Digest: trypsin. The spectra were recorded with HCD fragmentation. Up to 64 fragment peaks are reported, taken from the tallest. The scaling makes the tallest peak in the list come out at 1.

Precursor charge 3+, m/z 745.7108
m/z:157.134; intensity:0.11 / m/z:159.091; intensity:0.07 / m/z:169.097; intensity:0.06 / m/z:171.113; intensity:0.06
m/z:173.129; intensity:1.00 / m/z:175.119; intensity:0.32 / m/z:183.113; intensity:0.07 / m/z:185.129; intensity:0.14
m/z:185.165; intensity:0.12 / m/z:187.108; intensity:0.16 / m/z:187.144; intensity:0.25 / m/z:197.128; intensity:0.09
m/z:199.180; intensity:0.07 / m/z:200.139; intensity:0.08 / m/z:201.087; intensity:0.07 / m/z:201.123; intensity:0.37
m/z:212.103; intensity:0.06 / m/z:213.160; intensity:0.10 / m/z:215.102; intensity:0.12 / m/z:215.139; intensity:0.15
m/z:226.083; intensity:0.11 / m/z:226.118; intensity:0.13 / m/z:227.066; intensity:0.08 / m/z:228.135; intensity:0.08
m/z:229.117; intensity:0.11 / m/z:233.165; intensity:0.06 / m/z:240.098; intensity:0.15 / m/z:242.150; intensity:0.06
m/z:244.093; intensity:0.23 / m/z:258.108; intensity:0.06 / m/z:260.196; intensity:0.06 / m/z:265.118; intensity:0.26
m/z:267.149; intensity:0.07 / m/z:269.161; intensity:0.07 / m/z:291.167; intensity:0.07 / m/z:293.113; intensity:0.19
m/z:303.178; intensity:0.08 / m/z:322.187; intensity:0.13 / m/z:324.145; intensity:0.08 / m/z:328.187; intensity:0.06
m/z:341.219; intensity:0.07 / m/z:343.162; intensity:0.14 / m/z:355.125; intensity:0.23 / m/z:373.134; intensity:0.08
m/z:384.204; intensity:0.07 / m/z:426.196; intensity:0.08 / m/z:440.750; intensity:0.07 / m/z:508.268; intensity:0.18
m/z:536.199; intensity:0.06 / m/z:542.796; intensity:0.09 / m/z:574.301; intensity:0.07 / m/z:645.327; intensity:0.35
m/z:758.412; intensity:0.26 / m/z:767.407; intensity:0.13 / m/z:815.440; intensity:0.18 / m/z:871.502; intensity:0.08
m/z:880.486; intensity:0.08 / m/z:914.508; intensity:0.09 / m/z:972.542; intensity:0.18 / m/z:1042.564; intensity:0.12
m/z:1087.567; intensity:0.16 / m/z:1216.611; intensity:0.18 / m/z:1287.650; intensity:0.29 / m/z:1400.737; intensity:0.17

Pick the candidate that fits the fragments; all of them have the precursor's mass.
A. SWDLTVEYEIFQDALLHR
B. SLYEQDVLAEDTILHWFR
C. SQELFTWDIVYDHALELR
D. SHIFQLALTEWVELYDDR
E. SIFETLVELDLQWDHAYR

Answer: B, SLYEQDVLAEDTILHWFR. Match counts for b and y ions: 1 for A, 12 for B, 1 for C, 1 for D and 2 for E.

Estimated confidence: 0.99
Peak annotations: 173.129 is a2+; 201.123 is b2+; 645.327 is y4+; 175.119 is y1+; 1287.650 is y10+; 265.118 is int(YE-CO); 758.412 is y5+; 187.144 is int(TI-CO); 244.093 is int(QD); 355.125 is int(EQD-H2O); 293.113 is int(YE); 972.542 is y7+; 1216.611 is y9+; 508.268 is y3+; 1400.737 is y11+; 187.108 is int(DV-CO); 1087.567 is y8+; 240.098 is int(EQ-H2O); 215.139 is int(TI); 185.129 is int(LA); 343.162 is int(QDV); 322.187 is y2+; 215.102 is int(DV); 185.165 is int(VL-CO); 157.134 is int(LA-CO); 213.160 is int(VL); 197.128 is int(TI-H2O); 871.502 is y6+; 373.134 is int(EQD); 324.145 is int(HW); 201.087 is int(AE); 159.091 is imm(W); 183.113 is b2-H2O+; 328.187 is int(DVL); 258.108 is int(EQ); 536.199 is int(YEQD)